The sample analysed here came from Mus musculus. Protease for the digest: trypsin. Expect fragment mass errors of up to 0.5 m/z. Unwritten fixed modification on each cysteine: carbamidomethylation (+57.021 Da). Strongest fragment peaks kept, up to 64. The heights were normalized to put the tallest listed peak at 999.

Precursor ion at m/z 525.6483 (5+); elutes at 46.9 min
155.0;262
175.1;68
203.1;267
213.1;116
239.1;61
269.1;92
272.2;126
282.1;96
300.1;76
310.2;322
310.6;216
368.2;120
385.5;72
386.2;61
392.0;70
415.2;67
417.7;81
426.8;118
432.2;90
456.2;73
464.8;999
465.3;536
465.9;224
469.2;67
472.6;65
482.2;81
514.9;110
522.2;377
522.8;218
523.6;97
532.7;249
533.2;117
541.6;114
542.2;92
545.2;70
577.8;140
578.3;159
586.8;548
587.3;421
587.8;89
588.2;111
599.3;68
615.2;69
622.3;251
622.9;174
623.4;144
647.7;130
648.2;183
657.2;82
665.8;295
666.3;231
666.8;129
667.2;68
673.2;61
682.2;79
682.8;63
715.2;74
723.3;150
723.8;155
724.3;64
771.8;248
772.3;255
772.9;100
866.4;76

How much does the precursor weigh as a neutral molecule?
Mass (neutral) 2623.205 Da, computed as (m/z − 1.00728) × 5.

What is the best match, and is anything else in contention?
* VMHTQCHSTPDSAEDVRKLCPR [0.99]

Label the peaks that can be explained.
m/z 175.1: y1
m/z 203.1: a2
m/z 213.1: b2-H2O
m/z 272.2: y2
m/z 368.2: b3
m/z 432.2: y3
m/z 464.8: y7 2+
m/z 469.2: b4
m/z 522.2: parent-H2O 5+
m/z 545.2: y4
m/z 586.8: y9 2+
m/z 622.3: y10 2+
m/z 648.2: b11 2+
m/z 665.8: y11 2+
m/z 723.8: y12 2+
m/z 772.3: y13 2+

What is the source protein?
Alpha-2-HS-glycoprotein (Ahsg, P29699), residues 127 to 148.

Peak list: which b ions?
b3, b4 and b11.

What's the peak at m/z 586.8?
Ion: y9 2+. m/z: 586.8. Corresponds to the last 9 residues (EDVRKLCPR), charge 2+.

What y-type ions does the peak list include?
y1, y2, y3, y4, y7, y9, y10, y11, y12 and y13.